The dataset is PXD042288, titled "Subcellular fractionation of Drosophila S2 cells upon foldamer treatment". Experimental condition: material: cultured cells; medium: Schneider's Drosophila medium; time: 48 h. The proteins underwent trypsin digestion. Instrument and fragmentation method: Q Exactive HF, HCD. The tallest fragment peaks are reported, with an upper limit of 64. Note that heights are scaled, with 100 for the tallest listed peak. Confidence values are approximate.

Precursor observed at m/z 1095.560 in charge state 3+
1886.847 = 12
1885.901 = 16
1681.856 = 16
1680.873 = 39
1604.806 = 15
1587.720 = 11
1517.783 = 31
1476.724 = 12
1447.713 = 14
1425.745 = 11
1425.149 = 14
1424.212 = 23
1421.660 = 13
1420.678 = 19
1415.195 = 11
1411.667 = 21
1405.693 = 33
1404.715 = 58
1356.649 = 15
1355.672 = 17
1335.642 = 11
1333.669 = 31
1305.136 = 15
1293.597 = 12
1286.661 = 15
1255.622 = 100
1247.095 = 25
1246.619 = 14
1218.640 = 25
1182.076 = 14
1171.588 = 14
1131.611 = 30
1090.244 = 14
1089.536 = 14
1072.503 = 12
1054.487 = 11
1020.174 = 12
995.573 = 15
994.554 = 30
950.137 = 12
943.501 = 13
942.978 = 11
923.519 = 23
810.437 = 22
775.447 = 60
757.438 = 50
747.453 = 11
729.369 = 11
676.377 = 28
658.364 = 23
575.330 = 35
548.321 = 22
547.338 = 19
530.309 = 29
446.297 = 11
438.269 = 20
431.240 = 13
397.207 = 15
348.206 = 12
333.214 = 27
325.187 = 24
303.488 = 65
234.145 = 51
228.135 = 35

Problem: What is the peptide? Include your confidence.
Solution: INPLHTVPALDDNGFYLADSHAINSYLVSK (99%)

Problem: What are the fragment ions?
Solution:
1255.62  y23^2
775.45  b7
1404.72  y13
234.15  y2
757.44  b7-H2O
1680.87  y15
228.14  b2
575.33  b5
1333.67  y12
1517.78  y14
1131.61  y10
994.55  y9
676.38  b6
333.21  y3
1218.64  y11
1247.10  y23-NH3^2
325.19  b3
923.52  y8
1424.21  y26^2
658.36  b6-H2O
810.44  y7
548.32  int. PLHTV
1411.67  b26-NH3^2
438.27  b4
547.34  a5
1355.67  y25^2
1604.81  b15
397.21  y7-NH3^2
1286.66  b12
1305.14  y24^2
1089.54  parent-H2O^3
1171.59  y21^2
1246.62  y23-H2O^2
348.21  int. PLH
1476.72  b27^2
729.37  b14^2
1415.20  y26-H2O^2
942.98  y17^2
446.30  y4
747.45  a7

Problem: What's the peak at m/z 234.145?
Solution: What appears at m/z 234.145 is y2, namely the last 2 residues (SK), charge 1+.

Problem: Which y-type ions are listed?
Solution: y2, y3, y4, y7, y8, y9, y10, y11, y12, y13, y14, y15, y17, y21, y23, y24, y25 and y26.

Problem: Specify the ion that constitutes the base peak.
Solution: At m/z 1255.622 the ion is y23^2, which denotes the last 23 residues (PALDDNGFYLADSHAINSYLVSK), charge 2+.

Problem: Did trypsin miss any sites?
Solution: No site was missed.